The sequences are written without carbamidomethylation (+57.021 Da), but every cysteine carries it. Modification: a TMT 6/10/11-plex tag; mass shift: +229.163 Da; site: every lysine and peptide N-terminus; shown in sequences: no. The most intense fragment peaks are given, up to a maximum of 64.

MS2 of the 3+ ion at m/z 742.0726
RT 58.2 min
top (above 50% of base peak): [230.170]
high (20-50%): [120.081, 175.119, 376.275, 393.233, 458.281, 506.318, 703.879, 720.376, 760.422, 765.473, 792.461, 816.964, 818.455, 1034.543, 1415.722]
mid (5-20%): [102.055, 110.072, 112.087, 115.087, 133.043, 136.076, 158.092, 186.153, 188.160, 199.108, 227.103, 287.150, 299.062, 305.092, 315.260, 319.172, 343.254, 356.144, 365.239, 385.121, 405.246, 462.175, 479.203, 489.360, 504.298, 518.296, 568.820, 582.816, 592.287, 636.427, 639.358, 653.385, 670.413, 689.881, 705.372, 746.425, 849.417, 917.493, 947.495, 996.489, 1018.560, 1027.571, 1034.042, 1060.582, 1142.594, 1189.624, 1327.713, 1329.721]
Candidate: YLFRPEEIELLICGSR
Confidence: 99%
Precursor mass error: +1.6 ppm
Bonds covered: 13 of 15
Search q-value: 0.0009
Protein match: Ubiquitin-protein ligase E3A (Ube3a, O08759)
Location: 743-758
Organism: Mus musculus
Order taken from the database: P5-E6, G14-S15
Annotated peaks: 175.119 [y1]; 319.172 [y3]; 479.203 [y4]; 592.287 [y5]; 705.372 [y6]; 818.455 [y7]; 947.495 [y8]; 1060.582 [y9]; 1189.624 [y10]; 1415.722 [y12]; 393.233 [b1]; 506.318 [b2]; 653.385 [b3]; 405.246 [b4^2]; 518.296 [b6^2]; 582.816 [b7^2]; 639.358 [b8^2]; 703.879 [b9^2]; 760.422 [b10^2]; 816.964 [b11^2]; 158.092 [y1-17]; 462.175 [y4-17]; 792.461 [b4-17]; 1018.560 [b6-17]; 365.239 [a1]; 199.108 [internal PE-28]; 227.103 [internal PE]; 305.092 [internal CGS]; 356.144 [internal PEE]; 102.055 [immonium E]; 112.087 [immonium R-17]; 120.081 [immonium F]; 133.043 [immonium C(cam)]; 136.076 [immonium Y]; 230.170 [tag ion]
Looks chimeric with: IDFDEFLK (2+, m/z 742.92): 376.275 [y1]; 458.281 [b2]; 489.360 [y2]; 636.427 [y3]; 720.376 [b4]; 765.473 [y4]; 849.417 [b5]; 996.489 [b6]; 1027.571 [y6]; 1142.594 [y7]

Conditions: Material from Mus musculus was analysed. Experimental condition: strain: C57BL/6 background; material: tibialis anterior muscle; health: mixed: healthy and Duchenne muscular dystrophy models; multiplexed genotypes: wild type, mdx, mdx52 (3 mice each); fraction: IEF fraction 68. The digest was prepared with trypsin. The spectra come from Q Exactive, and fragmentation was by HCD.